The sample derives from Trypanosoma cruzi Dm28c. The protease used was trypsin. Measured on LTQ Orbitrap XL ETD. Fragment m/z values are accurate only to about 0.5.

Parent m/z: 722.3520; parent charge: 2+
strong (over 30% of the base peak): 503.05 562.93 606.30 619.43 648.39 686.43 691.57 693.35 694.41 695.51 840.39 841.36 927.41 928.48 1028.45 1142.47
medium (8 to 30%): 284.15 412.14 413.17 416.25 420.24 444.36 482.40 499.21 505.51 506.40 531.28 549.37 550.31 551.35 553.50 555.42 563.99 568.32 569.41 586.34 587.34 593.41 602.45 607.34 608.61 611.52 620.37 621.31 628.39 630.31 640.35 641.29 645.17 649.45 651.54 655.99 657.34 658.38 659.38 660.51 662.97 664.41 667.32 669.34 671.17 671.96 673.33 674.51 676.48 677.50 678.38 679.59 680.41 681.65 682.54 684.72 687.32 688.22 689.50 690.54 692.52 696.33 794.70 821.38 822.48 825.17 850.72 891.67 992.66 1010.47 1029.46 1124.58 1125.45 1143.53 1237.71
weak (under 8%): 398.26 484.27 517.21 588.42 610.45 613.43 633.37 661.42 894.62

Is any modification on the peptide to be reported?
No, nothing to report.

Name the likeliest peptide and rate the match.
TSLNTSFSGETTAK
Confidence: 0.99

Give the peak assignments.
284.15 b3-18; 398.26 b4-18; 416.25 b4; 420.24 y4; 499.21 b5-18; 517.21 b5; 531.28 y5-18; 549.37 y5; 586.34 b6-18; 606.30 y6; 607.34 y6 isotope; 628.39 y12^2; 671.96 y13^2; 693.35 y7; 694.41 y7 isotope; 821.38 b8-17; 840.39 y8; 841.36 y8 isotope; 927.41 y9; 928.48 y9 isotope; 1010.47 y10-18; 1028.45 y10; 1029.46 y10 isotope; 1125.45 b11; 1142.47 y11; 1143.53 y11 isotope

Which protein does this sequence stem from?
Uncharacterized protein (TCDM_00287, V5BSK6), residues 270 to 283.